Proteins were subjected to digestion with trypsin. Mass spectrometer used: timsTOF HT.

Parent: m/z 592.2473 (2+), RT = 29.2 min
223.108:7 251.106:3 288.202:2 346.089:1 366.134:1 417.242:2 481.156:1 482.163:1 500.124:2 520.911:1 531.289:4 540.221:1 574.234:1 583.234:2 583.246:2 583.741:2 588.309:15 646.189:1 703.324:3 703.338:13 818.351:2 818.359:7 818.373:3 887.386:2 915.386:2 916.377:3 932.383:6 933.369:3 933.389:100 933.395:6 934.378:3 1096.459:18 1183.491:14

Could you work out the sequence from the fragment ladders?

With a charge of 2+, the precursor at m/z 592.2473 amounts to 1182.480 Da as a neutral molecule.

y ladder as read from the C-terminus, with water plus a proton (19.018) as the base:
y2 288.202: +269.184 = a gap that could be L/I + R
y3 417.242: +129.040 = E
y4 531.289: +114.047 = N
y5 588.309: +57.020 = G
y6 703.338: +115.029 = D
y7 818.359: +115.021 = D
y8 933.389: +115.030 = a gap consistent with D
y9 1096.459: +163.070 = Y
Difference between MH+ and the last y ion: 87.03 = S

The b ions, taken from the N-terminus, build up from a proton (1.007):
b2 251.106: +250.099 = a gap that could be S + Y
b3 366.134: +115.028 = a gap consistent with D
b4 481.156: +115.022 = D

These steps get as far as SY<115.028>DDGNE<269.184>, leaving the gaps open.

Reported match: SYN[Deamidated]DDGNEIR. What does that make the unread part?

- N[Deamidated]: calculated 115.027, observed 115.028
- IR: calculated 269.185, observed 269.184
Whole peptide: calculated 1182.479 Da, measured 1182.480.

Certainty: secure
Marked peaks:
y8	933.389
y9	1096.459
y5	588.309
p	1183.491
y6	703.338
a2	223.108
y7	818.359
y4	531.289
y8-NH3	916.377
b2	251.106
p-NH3++	583.741
y3	417.242
p-H2O++	583.246
y8-H2O	915.386
y2	288.202
b3	366.134
internal-N[Deamidated]DD	346.089
b4	481.156
y9-NH3++	540.221